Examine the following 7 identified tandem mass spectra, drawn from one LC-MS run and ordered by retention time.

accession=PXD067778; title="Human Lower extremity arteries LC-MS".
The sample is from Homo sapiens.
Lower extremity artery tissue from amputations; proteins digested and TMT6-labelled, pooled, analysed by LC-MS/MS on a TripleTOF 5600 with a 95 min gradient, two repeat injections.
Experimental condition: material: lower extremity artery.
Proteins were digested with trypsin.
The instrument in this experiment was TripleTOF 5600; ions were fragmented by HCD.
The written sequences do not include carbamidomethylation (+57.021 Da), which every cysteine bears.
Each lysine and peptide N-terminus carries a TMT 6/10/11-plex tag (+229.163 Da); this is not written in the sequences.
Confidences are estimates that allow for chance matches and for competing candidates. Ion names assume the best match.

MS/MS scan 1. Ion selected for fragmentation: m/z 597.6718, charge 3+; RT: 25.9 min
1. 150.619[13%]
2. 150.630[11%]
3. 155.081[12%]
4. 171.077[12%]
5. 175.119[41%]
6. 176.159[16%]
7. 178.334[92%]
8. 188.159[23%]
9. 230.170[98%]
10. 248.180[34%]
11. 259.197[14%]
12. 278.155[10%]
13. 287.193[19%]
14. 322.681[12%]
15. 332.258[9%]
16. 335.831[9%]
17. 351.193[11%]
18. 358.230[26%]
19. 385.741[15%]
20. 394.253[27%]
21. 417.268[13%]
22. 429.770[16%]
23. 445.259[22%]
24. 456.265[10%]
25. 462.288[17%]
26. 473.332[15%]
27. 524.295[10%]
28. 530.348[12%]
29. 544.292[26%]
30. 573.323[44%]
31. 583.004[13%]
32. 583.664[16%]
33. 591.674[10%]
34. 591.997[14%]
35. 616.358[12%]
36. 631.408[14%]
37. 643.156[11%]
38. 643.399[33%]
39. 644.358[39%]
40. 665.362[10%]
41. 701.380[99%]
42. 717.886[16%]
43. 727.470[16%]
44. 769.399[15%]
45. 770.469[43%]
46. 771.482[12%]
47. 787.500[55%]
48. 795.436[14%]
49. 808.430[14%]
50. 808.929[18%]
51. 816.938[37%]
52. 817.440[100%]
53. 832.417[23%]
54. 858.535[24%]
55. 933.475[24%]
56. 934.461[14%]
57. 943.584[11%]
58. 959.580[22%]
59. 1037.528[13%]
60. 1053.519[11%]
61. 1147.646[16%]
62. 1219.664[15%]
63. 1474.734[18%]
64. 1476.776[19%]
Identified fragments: 155.08 [PG internal], 175.12 [y1], 230.17 [tag ion], 259.20 [a1], 287.19 [b1], 358.23 [b2], 385.74 [y5-NH3++], 394.25 [y5++], 417.27 [a3], 429.77 [y6++], 445.26 [b3], 573.32 [b4], 591.67 [p-H2O+++], 592.00 [p-NH3+++], 616.36 [a5], 644.36 [b5], 665.36 [y11-NH3++], 701.38 [b6], 770.47 [y5-NH3], 787.50 [y5], 832.42 [b7], 858.54 [y6], 933.48 [b8], 959.58 [y7], 1147.65 [y9]
Best hit: GASQAGMTAPGTKR, very high, 99%

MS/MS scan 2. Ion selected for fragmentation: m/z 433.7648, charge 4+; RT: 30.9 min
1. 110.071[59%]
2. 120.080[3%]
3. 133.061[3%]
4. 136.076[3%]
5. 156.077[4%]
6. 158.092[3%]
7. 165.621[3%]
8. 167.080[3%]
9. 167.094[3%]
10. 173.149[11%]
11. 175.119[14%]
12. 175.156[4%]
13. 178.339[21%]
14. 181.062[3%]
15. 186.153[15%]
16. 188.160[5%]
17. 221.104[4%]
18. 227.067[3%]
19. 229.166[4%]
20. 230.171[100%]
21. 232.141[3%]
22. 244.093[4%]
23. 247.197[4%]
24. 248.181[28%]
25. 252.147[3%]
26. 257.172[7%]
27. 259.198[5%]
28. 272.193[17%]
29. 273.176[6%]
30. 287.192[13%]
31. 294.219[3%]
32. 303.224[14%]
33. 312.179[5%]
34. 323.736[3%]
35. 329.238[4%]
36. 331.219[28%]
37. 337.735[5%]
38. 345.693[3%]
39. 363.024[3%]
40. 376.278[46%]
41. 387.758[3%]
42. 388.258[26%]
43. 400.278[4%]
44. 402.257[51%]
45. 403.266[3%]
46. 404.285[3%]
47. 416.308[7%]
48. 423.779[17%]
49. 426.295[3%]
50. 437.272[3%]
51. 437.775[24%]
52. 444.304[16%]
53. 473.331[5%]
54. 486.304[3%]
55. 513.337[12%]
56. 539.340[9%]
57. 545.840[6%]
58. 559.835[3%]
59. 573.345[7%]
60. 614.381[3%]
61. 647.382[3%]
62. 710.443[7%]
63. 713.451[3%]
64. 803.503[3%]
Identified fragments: 110.07 [imm. H], 120.08 [imm. F], 230.17 [tag ion], 257.17 [y2++], 294.22 [b1++], 337.74 [b2++], 376.28 [y1], 402.26 [b3++], 437.78 [b4++], 486.30 [b5++], 513.34 [y2], 559.84 [b6++], 614.38 [y3], 803.50 [b3]
Best hit: KSEAPFTHK, very high, 99%

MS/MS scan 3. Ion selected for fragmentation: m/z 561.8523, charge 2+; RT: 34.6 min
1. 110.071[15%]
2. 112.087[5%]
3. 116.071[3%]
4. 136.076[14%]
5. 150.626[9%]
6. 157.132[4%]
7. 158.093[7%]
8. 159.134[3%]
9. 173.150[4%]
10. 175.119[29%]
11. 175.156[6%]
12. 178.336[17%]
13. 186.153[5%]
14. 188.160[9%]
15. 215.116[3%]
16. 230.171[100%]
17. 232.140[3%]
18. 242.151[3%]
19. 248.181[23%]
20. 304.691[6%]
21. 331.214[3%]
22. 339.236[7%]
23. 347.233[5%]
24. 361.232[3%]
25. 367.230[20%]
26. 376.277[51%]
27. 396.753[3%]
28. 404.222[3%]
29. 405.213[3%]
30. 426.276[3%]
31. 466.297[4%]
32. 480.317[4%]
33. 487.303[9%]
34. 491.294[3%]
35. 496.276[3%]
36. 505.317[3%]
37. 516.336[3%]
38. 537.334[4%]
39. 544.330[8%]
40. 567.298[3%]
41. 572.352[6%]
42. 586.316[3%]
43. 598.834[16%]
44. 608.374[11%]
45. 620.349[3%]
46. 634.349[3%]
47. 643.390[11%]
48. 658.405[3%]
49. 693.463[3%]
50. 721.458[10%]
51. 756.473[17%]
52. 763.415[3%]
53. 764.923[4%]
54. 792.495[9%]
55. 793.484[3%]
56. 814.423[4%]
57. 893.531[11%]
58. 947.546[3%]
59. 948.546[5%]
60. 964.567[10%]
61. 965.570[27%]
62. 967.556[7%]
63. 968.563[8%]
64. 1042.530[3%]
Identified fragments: 110.07 [imm. H], 112.09 [imm. R-NH3], 158.09 [y1-NH3], 175.12 [y1], 215.12 [y2-NH3], 230.17 [tag ion], 232.14 [y2], 242.15 [LAG internal], 304.69 [b4++], 339.24 [a1], 361.23 [b5++], 367.23 [b1], 396.75 [b6++], 480.32 [b2], 572.35 [y6], 608.37 [b4], 643.39 [y7], 693.46 [a5], 721.46 [b5], 756.47 [y8], 792.50 [b6]
Best hit: HLAGLAVGR, very high, 99%

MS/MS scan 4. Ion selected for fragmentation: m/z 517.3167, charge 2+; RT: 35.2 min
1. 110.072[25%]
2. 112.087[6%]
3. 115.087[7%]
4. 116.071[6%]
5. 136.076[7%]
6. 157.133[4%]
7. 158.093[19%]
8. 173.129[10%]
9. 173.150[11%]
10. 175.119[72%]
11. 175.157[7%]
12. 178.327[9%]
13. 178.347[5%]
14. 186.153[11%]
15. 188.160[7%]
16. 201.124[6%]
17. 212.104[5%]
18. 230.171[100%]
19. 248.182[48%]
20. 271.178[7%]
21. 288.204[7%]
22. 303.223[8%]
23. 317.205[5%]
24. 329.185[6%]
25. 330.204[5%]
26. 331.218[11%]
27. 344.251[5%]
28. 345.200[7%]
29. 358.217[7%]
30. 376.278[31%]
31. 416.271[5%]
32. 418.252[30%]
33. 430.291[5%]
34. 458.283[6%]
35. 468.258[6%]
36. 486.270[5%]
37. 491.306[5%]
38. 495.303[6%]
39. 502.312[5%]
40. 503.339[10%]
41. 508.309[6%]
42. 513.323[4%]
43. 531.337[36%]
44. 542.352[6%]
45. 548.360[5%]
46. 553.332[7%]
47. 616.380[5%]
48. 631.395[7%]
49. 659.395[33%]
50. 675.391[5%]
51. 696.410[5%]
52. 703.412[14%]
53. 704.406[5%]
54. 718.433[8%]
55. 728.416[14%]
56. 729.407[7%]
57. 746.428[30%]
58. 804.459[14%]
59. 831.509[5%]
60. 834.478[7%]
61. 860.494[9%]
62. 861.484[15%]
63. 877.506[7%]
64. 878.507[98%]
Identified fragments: 112.09 [imm. R-NH3], 158.09 [y1-NH3], 175.12 [y1], 230.17 [tag ion], 271.18 [y2-NH3], 288.20 [y2], 303.22 [a1], 329.19 [SIQ internal], 331.22 [b1], 418.25 [b2], 486.27 [y4-NH3], 503.34 [a3], 508.31 [p-H2O++], 513.32 [b3-H2O], 531.34 [b3], 616.38 [y5], 659.40 [b4], 703.41 [y6], 718.43 [a5], 728.42 [b5-H2O], 729.41 [b5-NH3], 746.43 [b5]
Best hit: TSIQSLR, very high, 99%

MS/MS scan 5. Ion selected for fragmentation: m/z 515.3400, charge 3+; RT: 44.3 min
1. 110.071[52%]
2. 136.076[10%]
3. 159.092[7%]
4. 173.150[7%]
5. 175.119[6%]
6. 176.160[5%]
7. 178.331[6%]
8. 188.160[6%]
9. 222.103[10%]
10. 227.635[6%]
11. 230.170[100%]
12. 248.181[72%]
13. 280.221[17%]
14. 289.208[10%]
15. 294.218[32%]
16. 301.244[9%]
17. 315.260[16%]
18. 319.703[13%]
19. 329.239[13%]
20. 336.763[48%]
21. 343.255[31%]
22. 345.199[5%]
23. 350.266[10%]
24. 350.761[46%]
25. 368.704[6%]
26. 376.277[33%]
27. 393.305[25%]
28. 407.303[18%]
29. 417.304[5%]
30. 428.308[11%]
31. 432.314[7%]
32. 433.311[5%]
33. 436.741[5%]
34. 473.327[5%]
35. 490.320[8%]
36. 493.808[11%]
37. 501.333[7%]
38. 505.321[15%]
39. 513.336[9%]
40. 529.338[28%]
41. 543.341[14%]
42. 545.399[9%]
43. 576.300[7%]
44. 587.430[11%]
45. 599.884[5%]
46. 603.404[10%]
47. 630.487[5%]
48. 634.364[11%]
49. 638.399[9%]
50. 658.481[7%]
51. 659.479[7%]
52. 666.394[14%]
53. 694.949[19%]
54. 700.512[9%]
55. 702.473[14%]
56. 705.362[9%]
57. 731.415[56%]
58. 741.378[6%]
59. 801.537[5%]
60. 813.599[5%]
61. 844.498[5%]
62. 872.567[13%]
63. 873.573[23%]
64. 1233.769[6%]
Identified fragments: 230.17 [tag ion], 294.22 [b1++], 350.76 [b2++], 376.28 [y1], 407.30 [b3++], 505.32 [y2], 587.43 [b1], 634.36 [y3], 700.51 [b2], 731.42 [y4], 813.60 [b3], 844.50 [y5]
Best hit: KLIPEEK, very high, 99%

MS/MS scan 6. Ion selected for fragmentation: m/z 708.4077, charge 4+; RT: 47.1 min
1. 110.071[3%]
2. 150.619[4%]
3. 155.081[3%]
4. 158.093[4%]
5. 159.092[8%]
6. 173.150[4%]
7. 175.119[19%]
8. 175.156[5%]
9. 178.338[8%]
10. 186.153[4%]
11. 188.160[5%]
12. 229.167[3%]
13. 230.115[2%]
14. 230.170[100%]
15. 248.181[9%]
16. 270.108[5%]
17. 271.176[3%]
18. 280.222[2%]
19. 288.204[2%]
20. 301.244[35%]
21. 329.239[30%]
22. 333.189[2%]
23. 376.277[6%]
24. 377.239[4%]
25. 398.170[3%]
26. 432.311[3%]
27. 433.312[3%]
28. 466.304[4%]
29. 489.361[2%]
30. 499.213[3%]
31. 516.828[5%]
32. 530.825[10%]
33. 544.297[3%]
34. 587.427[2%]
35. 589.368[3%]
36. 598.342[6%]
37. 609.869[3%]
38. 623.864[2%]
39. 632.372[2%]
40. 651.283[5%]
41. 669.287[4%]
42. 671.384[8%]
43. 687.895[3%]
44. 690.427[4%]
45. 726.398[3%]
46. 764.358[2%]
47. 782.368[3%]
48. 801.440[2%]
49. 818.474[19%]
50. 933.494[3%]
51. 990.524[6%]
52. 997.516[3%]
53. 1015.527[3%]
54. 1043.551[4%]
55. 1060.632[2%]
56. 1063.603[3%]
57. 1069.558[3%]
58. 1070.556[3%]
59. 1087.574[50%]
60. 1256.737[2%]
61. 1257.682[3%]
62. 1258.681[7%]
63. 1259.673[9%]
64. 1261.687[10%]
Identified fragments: 158.09 [y1-NH3], 159.09 [imm. W], 175.12 [y1], 230.17 [tag ion], 333.19 [y3], 466.30 [b5++], 530.83 [b6++], 587.43 [b1], 623.86 [b7++], 671.38 [y6], 687.90 [b8++], 1256.74 [y9]
Best hit: KVGTSEWQTVNNKPIQGTR, high, 90%

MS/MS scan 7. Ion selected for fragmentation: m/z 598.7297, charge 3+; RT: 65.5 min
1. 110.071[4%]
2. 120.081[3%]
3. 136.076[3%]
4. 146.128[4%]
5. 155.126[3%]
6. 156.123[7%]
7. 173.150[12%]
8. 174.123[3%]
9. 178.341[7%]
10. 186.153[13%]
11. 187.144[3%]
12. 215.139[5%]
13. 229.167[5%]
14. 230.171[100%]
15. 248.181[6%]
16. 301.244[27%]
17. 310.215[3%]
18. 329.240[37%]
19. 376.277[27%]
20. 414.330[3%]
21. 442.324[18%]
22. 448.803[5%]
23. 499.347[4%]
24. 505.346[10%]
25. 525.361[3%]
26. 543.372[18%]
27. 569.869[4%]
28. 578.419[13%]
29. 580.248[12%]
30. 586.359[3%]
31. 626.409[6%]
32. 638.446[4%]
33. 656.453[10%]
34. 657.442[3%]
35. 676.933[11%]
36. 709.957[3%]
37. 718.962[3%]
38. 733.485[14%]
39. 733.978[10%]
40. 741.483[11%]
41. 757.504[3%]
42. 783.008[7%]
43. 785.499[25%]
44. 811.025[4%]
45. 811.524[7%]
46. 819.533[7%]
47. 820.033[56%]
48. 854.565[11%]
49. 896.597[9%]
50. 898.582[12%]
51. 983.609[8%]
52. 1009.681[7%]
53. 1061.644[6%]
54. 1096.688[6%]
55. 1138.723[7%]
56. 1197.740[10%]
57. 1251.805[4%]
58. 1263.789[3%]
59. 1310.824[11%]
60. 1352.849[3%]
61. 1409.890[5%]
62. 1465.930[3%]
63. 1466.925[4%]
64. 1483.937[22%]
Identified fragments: 136.08 [imm. Y], 187.14 [LT-CO internal], 215.14 [LT internal], 230.17 [tag ion], 301.24 [a1], 329.24 [b1], 376.28 [y1], 414.33 [a2], 442.32 [b2], 448.80 [y3++], 505.35 [y4++], 525.36 [b3-H2O], 543.37 [b3], 569.87 [y5++], 626.41 [y6++], 638.45 [b4-H2O], 656.45 [b4], 676.93 [y7++], 709.96 [b8++], 757.50 [a5], 785.50 [b5], 896.60 [y3], 898.58 [b6], 1009.68 [y4], 1061.64 [b7], 1138.72 [y5], 1251.81 [y6], 1352.85 [y7], 1465.93 [y8], 1466.93 [y8 iso1]
Best hit: VLTLELYKK, very high, 99%